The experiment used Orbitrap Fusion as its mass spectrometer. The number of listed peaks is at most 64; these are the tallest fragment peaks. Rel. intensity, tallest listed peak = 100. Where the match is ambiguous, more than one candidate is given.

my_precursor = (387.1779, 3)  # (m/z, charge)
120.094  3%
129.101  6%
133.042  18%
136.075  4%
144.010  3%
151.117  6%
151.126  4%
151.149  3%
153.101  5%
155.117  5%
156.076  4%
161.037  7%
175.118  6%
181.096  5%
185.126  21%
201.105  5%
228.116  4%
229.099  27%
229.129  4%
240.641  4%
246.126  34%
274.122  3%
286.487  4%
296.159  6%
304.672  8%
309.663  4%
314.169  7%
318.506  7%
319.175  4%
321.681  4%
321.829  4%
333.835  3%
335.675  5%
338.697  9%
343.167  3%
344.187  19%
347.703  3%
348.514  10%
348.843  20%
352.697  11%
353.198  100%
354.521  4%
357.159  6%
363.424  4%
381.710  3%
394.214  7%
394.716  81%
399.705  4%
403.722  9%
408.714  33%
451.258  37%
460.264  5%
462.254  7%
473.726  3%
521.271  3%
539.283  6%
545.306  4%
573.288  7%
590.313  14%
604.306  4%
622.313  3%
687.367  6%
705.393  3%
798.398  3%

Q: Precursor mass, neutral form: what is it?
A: The expression (m/z − 1.00728) × 3 evaluates to 1158.512 Da.

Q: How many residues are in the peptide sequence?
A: 8 residues.

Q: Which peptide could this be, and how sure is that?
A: C[Carbamidomethyl]LT[Phospho]PQR[Label:13C(6)15N(4)]ER[Label:13C(6)15N(4)]
Confidence in the match: 0.99

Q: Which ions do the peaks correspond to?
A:
185.126 y1
314.169 y2
240.641 y3^2+
304.672 y4^2+
705.393 y5
353.198 y5^2+
333.835 y7^3+
274.122 b2
296.159 y2-H2O
394.716 y6-H3PO4^2+
451.258 y7-H3PO4^2+
357.159 b3-H3PO4
133.042 a1
246.126 a2
354.521 prec-H3PO4^3+
521.271 int. PQR[Label:13C(6)15N(4)]E